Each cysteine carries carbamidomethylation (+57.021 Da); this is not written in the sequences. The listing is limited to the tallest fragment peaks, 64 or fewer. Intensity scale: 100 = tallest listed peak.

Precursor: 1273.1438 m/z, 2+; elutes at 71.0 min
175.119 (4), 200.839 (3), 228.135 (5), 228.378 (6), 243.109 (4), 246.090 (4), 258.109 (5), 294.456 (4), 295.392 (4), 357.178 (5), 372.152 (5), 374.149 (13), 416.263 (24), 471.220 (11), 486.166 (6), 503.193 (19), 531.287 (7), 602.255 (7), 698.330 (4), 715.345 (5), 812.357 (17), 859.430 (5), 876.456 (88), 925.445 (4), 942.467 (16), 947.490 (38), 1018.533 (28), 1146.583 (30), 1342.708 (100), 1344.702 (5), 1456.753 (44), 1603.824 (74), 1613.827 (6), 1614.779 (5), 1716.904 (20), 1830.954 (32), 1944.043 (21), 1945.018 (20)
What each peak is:
- 175.12: y1
- 416.26: y3
- 531.29: y4
- 876.46: y7
- 947.49: y8
- 1018.53: y9
- 1146.58: y10
- 1342.71: y12
- 1456.75: y13
- 1603.82: y14
- 1716.90: y15
- 1830.95: y16
- 1944.04: y17
- 246.09: b2
- 374.15: b3
- 503.19: b4
- 602.26: b5
- 715.35: b6
- 942.47: b8
- 859.43: y7-NH3
- 486.17: b4-NH3
- 812.36: b7-NH3
- 925.45: b8-NH3
- 228.14: int. LN
- 243.11: int. NQ
- 258.11: int. QE
- 357.18: int. QEV
- 372.15: int. NQE
- 471.22: int. NQEV
Top hit: MNQEVLNIFNPVQAAPTFDQIR (prob. 0.99)
Modified residues: none | Elemental formula: C113H177N31O34S | Calculated monoisotopic mass: 2544.2795 Da | Intensity explained: 92% | Protein: DNA-directed RNA polymerase subunit beta' (rpoC, Q9AAU1) | Taxon: Caulobacter vibrioides | Order not shown by the fragments: M1-N2, P11-V12, P16-F18, Q20-I21

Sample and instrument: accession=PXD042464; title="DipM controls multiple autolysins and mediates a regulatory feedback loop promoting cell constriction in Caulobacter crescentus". Organism: Caulobacter vibrioides. Sample details: strain: NA1000 derivative; material: cells; extract: anti-FLAG co-immunoprecipitation after formaldehyde crosslinking. Enzyme: trypsin. The instrument was Q Exactive Plus, and the fragmentation method was HCD.